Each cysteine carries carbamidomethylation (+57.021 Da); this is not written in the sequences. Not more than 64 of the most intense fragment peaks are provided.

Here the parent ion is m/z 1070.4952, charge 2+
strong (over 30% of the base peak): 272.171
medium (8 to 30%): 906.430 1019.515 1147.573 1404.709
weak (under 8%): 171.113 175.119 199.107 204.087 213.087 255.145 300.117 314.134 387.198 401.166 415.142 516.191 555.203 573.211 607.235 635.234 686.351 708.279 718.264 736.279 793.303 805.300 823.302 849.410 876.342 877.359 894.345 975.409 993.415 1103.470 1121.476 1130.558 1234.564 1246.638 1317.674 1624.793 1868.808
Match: TPDSDGYSAVQLGYGEIDPR
Posterior probability: 99%
Mods: none; Matched intensity: 97%; Backbone bonds with an ion: 16 of 19; Source protein: Large ribosomal subunit protein uL3 (rplC, Q0RRS1); Species: Frankia alni; Residues the ladder does not order: T1-P2, G15-I17
Labelled peaks: 175.119 (y1+), 272.171 (y2+), 387.198 (y3+), 686.351 (y6+), 849.410 (y7+), 906.430 (y8+), 1019.515 (y9+), 1147.573 (y10+), 1246.638 (y11+), 1317.674 (y12+), 1404.709 (y13+), 1624.793 (y15+), 199.107 (b2+), 314.134 (b3+), 401.166 (b4+), 516.191 (b5+), 573.211 (b6+), 736.279 (b7+), 823.302 (b8+), 894.345 (b9+), 993.415 (b10+), 1121.476 (b11+), 1234.564 (b12+), 1868.808 (b18+), 255.145 (y2-NH3+), 555.203 (b6-H2O+), 718.264 (b7-H2O+), 805.300 (b8-H2O+), 876.342 (b9-H2O+), 975.409 (b10-H2O+), 1103.470 (b11-H2O+), 171.113 (a2+), 708.279 (a7+), 213.087 (int PD), 300.117 (int PDS), 415.142 (int PDSD), 635.234 (int PDSDGY)

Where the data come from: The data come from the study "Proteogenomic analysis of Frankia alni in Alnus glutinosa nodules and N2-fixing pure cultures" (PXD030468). Biological source: Frankia alni. Experimental condition: strain: ACN14a. The digestion used trypsin. Acquired on Q Exactive HF.